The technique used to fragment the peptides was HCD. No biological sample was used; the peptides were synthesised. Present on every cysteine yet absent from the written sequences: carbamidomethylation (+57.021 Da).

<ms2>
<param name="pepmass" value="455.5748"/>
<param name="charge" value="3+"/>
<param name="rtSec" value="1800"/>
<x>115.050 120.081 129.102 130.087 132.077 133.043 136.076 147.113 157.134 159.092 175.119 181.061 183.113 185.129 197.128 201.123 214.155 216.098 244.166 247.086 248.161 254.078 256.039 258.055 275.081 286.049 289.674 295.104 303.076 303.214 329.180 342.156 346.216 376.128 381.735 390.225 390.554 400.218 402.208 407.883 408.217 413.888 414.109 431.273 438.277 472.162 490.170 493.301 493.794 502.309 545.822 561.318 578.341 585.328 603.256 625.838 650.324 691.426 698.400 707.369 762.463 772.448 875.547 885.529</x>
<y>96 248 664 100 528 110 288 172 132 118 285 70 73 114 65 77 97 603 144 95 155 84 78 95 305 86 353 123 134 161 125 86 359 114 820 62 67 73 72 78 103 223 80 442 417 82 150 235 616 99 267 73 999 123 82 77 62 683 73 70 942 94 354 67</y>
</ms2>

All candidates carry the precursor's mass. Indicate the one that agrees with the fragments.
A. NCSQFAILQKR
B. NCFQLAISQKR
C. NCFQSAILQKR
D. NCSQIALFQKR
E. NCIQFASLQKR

NCSQIALFQKR, choice D. Number of matched b and y ions: 10 for A, 6 for B, 6 for C, 17 for D and 6 for E.

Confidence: very strong
Fragment annotation: immonium F at 120.081 | immonium C(cam) at 133.043 | IA-CO internal at 157.134 | y1 at 175.119 | IA internal at 185.129 | SQ internal at 216.098 | a2 at 247.086 | b2-NH3 at 258.055 | b2 at 275.081 | y4^2+ at 289.674 | y2 at 303.214 | SQI internal at 329.180 | y5^2+ at 346.216 | CSQ internal at 376.128 | y6^2+ at 381.735 | SQIA internal at 400.218 | y3 at 431.273 | y7^2+ at 438.277 | b4-H2O at 472.162 | b4 at 490.170 | y8-NH3^2+ at 493.794 | y8^2+ at 502.309 | y9^2+ at 545.822 | y4-NH3 at 561.318 | y4 at 578.341 | b5 at 603.256 | y10^2+ at 625.838 | y5 at 691.426 | y6 at 762.463 | y7 at 875.547